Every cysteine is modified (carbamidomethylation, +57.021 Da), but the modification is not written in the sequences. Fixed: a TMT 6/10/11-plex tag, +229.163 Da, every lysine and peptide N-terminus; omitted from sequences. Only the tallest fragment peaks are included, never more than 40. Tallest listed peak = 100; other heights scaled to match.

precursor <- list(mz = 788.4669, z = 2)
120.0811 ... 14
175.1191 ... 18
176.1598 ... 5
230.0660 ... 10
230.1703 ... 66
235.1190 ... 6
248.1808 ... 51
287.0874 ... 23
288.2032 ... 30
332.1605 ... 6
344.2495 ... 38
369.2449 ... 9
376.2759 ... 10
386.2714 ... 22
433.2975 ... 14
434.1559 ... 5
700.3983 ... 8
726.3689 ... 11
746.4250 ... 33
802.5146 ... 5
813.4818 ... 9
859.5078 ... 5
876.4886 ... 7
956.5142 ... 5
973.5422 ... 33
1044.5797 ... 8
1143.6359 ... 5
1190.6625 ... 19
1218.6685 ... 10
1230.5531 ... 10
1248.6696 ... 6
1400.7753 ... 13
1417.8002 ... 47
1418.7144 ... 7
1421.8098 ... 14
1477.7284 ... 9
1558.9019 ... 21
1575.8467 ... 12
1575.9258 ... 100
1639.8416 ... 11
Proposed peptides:
1. RPAYLPSEGK	99%
PTMs: only the fixed ones | Precursor error: +0.4 ppm | Cleavages seen: 5 of 9 | Neutral mass: 1574.919 Da
Marked peaks:
376.2759: y(1) +K
433.2975: y(2) +G
746.4250: y(5) +PSE
859.5078: y(6) +L
1190.6625: y(9) +PAY
386.2714: b(1) +R
1143.6359: b(8)
700.3983: b(4)-NH3
813.4818: b(5)-NH3
1575.9258: precursor
230.1703: whole tag

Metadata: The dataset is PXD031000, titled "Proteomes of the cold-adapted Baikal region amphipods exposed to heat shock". Recorded for this sample: organism: Eulimnogammarus cyaneus; material: whole body; mixed conditions: heat shock (24.6 °C, 24 h), control 6 °C before and after exposition, pooled reference. Enzyme used for proteolysis: trypsin. Mass spectrometer used: Q Exactive. Fragment m/z values are singly charged equivalents where a charge could be assigned, and as recorded otherwise.